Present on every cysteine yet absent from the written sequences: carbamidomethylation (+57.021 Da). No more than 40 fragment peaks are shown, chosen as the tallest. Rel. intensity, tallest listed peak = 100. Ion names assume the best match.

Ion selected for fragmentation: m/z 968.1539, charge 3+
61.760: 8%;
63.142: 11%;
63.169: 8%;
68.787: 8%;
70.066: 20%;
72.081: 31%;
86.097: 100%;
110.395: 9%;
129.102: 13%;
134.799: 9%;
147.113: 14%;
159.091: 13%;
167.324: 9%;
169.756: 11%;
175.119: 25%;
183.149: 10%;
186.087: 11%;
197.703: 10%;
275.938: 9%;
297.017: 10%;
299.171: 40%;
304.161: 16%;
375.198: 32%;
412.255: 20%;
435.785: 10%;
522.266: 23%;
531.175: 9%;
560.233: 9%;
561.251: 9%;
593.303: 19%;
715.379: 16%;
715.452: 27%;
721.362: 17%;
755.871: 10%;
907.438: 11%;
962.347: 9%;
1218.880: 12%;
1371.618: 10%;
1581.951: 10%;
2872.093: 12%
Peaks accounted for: imm. L/I = 86.10, imm. W = 159.09, y1+ = 175.12, b2+ = 186.09, b3+ = 299.17, y2+ = 304.16, y3+ = 375.20, b4+ = 412.26, y4+ = 522.27, y5+ = 593.30, y6+ = 721.36, y7+ = 907.44
Best hit: NAIIQADQILTGGENACLIWQAFAER (confidence 0.90)
Modifications: only the fixed ones
Elemental formula: C127H200N36O40S
Monoisotopic mass: 2901.4443 Da
Intensity explained: 50%
Bonds covered: 10 of 25
Protein: Extracellular metalloproteinase (CNAG_04735, J9VXZ9)
Species: Cryptococcus neoformans
Precursor neutral mass: 2901.440 Da

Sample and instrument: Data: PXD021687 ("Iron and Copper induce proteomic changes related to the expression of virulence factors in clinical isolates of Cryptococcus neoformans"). The origin of the sample is Cryptococcus neoformans VNI. Experimental condition: strain: clinical isolate 2807 (VNI); material: cytoplasmic protein extract of yeast cells; medium: minimal medium. Digested with trypsin. The instrument was Q Exactive HF.